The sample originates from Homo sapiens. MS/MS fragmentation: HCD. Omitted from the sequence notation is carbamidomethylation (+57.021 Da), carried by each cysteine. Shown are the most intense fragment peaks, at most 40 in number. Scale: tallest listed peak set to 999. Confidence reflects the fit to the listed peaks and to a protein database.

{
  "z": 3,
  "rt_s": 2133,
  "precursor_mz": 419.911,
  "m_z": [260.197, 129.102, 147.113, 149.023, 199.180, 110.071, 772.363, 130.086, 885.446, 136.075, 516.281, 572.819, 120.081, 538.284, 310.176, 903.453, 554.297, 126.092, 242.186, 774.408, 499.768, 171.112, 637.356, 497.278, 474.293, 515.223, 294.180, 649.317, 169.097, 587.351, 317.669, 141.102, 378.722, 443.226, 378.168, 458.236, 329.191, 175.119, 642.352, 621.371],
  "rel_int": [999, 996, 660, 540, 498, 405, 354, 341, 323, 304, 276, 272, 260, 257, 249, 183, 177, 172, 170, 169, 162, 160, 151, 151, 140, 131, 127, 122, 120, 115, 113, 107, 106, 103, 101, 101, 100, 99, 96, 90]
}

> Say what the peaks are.
147.113 is y1, 260.197 is y2, 474.293 is y4, 637.356 is y5, 774.408 is y6, 903.453 is y7, 516.281 is y8++, 572.819 is y9++, 621.371 is b5, 499.768 is b8++, 129.102 is y1-H2O, 130.086 is y1-NH3, 242.186 is y2-H2O, 310.176 is y5-H2O++, 885.446 is y7-H2O, 443.226 is y7-H2O++, 199.180 is a2, 378.168 is YVD internal, 515.223 is HYVD internal, 110.071 is immonium H, 136.075 is immonium Y

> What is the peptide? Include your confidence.
1) LLKEHYVDLK (99%)

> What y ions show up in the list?
y1, y2, y4, y5, y6, y7, y8 and y9.